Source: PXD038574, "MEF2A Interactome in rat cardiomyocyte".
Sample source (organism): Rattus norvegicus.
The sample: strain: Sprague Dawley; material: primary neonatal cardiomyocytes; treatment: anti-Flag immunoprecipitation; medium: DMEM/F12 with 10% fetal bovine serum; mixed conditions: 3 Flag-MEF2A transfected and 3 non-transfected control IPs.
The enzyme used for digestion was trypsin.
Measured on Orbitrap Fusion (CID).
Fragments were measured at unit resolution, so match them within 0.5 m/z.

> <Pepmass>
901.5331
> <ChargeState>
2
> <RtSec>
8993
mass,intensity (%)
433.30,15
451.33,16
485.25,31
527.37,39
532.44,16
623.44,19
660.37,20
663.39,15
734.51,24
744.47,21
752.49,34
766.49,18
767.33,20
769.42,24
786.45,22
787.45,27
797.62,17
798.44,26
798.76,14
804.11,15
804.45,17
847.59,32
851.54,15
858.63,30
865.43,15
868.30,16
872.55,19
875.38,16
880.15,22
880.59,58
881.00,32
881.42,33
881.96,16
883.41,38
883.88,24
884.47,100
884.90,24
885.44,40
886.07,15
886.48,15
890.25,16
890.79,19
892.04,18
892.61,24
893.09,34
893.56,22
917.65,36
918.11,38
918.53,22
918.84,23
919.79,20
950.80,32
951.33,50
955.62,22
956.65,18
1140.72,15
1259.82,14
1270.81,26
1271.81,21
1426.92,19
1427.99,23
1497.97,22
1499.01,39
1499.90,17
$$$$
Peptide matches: {"[iTRAQ8plex]-AGVMALANLLQIQR": "99%"}
Mods: an iTRAQ 8-plex tag on the N-terminus | Theoretical neutral mass: 1801.0551 Da | Mass error: -1.9 ppm | Intensity explained: 22% | Bond coverage: 7 of 13 | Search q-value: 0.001
Peak annotations:
884.47: y7
752.49: y6-18
847.59: b6
1270.81: y11
734.51: b5
892.61: precursor-18^2+
955.62: y8
1271.81: y11 M+1
1426.92: y13
532.44: b3
433.30: b2
663.39: b4